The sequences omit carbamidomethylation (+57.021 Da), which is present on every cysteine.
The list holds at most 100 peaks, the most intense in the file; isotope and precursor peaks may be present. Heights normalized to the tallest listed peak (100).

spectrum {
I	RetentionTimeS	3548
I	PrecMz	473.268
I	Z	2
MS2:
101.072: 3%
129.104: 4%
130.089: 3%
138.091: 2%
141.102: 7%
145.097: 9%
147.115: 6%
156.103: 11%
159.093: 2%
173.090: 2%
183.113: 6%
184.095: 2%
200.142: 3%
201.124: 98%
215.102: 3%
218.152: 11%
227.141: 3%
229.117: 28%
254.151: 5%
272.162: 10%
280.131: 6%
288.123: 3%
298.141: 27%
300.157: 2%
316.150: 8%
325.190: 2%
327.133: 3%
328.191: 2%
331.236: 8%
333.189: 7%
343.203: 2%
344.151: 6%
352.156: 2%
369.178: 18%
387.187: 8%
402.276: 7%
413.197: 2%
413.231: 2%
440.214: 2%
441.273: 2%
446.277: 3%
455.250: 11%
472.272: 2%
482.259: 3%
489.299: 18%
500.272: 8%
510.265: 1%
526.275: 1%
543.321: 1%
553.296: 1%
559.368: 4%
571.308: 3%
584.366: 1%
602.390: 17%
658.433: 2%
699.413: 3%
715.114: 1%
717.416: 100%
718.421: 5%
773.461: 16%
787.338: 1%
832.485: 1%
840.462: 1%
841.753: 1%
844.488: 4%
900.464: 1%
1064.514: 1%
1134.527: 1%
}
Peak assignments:
y1: 147.115
y2: 218.152
y3: 331.236
y4: 402.276
y5: 489.299
y6: 602.390
y7: 717.416
b2: 229.117
b3: 344.151
y1-H2O: 129.104
y1-NH3: 130.089
y2-H2O: 200.142
y7-H2O: 699.413
a2: 201.124
a3: 316.150
internal LSA-H2O: 254.151
internal LSA: 272.162
internal DLSA: 387.187
y7 M+1: 718.421
Peptide matches: {"DIDLSALAK": "99%"}
Chemical formula: C41H72N10O15
Monoisotopic mass: 944.5179 Da
Stretches of unproven order: D1-I2

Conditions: Conditions of this sample: organism: Hordeum vulgare; strain: Golden Promise; material: embryo; extract: phosphopeptide enrichment (HAMMOC, titania). Digested with trypsin. The mass spectrometer used for acquisition was TripleTOF 5600.